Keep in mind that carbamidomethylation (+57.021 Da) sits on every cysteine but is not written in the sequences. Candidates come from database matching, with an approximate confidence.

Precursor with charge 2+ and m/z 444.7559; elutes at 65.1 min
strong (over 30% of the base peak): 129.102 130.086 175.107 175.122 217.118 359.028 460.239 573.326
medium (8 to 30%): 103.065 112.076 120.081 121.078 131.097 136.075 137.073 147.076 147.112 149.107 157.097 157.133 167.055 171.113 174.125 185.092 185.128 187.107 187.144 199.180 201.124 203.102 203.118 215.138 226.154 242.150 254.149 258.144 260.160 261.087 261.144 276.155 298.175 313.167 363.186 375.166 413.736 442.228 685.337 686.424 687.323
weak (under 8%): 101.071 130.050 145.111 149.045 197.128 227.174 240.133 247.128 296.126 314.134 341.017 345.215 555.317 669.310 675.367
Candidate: TTILPSEK, very strong
Molecular formula: C39H69N9O14 | Precursor error: +1.0 ppm | Explained intensity: 33% | Cleavages seen: 6 of 7 | Observed mass: 887.497 Da
Fragment ions: 129.102 = y1-H2O, 130.086 = y1-NH3, 147.112 = y1, 175.107 = a2, 185.092 = b2-H2O, 203.102 = b2, 258.144 = y2-H2O, 276.155 = y2, 296.126 = int(PSE-H2O), 298.175 = b3-H2O, 314.134 = int(PSE), 363.186 = y3, 442.228 = y4-H2O, 460.239 = y4, 555.317 = y5-H2O, 573.326 = y5

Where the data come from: The sample was prepared from Physcomitrium patens. 15N metabolic labelling of protonema, mill homogenisation, SDS extraction, FASP tryptic digestion; nanoLC C18 50 cm gradient on Q Exactive Plus, positive mode, top-12 HCD data-dependent acquisition. Protein cleavage by trypsin. Note that fragmentation was by HCD.